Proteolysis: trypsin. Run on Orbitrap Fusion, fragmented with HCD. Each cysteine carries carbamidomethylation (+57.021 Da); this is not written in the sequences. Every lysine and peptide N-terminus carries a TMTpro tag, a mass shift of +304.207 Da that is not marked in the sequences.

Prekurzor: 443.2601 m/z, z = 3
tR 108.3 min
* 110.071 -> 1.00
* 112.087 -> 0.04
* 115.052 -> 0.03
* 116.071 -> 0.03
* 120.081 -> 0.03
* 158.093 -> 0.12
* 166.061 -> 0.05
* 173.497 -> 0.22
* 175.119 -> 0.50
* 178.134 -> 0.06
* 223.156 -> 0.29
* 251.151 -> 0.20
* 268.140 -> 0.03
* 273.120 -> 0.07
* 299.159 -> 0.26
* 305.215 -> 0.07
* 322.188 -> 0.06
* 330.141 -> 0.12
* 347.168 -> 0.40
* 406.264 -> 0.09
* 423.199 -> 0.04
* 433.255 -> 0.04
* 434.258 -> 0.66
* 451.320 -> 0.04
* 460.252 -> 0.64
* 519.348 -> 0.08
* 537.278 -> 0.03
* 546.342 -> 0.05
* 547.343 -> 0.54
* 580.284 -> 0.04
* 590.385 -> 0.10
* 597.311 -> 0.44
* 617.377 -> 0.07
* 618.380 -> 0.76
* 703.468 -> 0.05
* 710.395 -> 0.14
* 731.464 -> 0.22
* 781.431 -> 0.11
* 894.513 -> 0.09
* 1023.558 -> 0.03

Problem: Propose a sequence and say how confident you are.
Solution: EIAIHIGDR [99%]

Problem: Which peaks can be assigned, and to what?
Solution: 110.071: immonium H; 618.380: b3; 434.258: b1; 460.252: y4; 547.343: b2; 175.119: y1; 597.311: y5; 347.168: y3; 223.156: internal-IH-CO; 299.159: y5 2+; 731.464: b4; 251.151: internal-IH; 710.395: y6; 158.093: y1-NH3; 330.141: y3-NH3; 781.431: y7; 590.385: a3; 894.513: y8; 406.264: a1; 519.348: a2; 305.215: intact tag; 273.120: y2-NH3; 322.188: internal-AIH; 703.468: a4; 423.199: internal-HIGD; 580.284: y5-NH3; 112.087: immonium R-NH3

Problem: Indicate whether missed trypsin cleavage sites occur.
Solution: None.

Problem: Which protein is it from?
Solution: Cytoskeleton-associated protein 5 (Ckap5, A2AGT5), residues 1370 to 1378.

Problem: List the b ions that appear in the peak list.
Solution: b1, b2, b3 and b4.